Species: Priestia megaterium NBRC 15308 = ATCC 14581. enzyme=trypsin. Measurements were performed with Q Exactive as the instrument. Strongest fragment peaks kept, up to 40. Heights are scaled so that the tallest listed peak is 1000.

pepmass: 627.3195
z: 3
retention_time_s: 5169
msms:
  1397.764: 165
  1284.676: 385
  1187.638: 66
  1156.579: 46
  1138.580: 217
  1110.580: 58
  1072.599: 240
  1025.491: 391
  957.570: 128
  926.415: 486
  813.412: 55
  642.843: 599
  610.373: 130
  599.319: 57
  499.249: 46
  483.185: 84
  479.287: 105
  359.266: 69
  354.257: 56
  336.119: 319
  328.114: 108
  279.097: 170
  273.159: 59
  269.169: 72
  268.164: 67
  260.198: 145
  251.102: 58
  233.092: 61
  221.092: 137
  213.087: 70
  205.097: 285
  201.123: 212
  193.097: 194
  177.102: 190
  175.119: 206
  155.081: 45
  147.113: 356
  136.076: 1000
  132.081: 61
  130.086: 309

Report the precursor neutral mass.
Neutral mass: 1878.937 Da; formula: (m/z − 1.00728) × 3.

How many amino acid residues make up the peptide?
16 residues long.

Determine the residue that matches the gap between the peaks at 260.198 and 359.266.
A residue mass of 99.068, that of valine (V), matches the observed gap of 99.068.

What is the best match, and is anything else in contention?
FGYDIPDDALREEVLK
Certainty: confident, 99%

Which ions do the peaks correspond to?
130.086 = y1-NH3, 136.076 = imm. Y, 147.113 = y1, 177.102 = a2, 193.097 = internal GY-CO, 205.097 = b2, 213.087 = internal PD, 221.092 = internal GY, 251.102 = internal YD-CO, 260.198 = y2, 279.097 = internal YD, 328.114 = internal PDD, 336.119 = internal GYD, 359.266 = y3, 479.287 = y8++, 483.185 = b4, 642.843 = y11++, 957.570 = y8, 1072.599 = y9, 1187.638 = y10, 1284.676 = y11, 1397.764 = y12